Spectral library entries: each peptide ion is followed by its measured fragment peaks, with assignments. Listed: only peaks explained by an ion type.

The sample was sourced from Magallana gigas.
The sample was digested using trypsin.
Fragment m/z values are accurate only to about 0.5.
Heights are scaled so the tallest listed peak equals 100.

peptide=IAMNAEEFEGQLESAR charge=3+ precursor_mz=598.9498
"246.2","7.5" = y2
"288.3","8.5" = y5^2 or a3
"333.3","28.8" = y3
"380.9","15.0" = y7^2
"445.4","9.7" = y8^2
"462.3","100.0" = y4
"463.3","17.7" = y4+i
"501.3","12.9" = b5
"518.6","31.6" = b9^2 or y9^2
"546.6","7.7" = b10^2
"558.4","7.3" = y5-NH3
"574.4","10.6" = y10-H2O^2
"575.3","61.0" = y5
"583.4","19.4" = y10^2
"610.7","11.5" = b11^2
"630.3","21.6" = b6
"631.4","8.1" = b6+i
"647.7","12.0" = y11^2
"667.3","69.9" = b12^2
"703.4","12.9" = y6
"732.0","42.7" = b13^2
"740.4","8.4" = y13^2
"742.4","10.3" = b7-NH3 or y7-H2O
"759.4","34.1" = b7
"760.4","45.8" = y7
"761.4","9.6" = y7+i
"775.6","15.5" = b14^2
"797.1","9.0" = y14-H2O^2
"802.0","12.4" = b15-H2O^2
"805.8","11.1" = y14^2
"889.4","12.8" = y8
"906.4","15.4" = b8
"1035.4","22.5" = b9
"1036.4","9.4" = b9+i
"1220.5","29.4" = b11
"1221.5","12.9" = b11+i
Chance of being right: 99%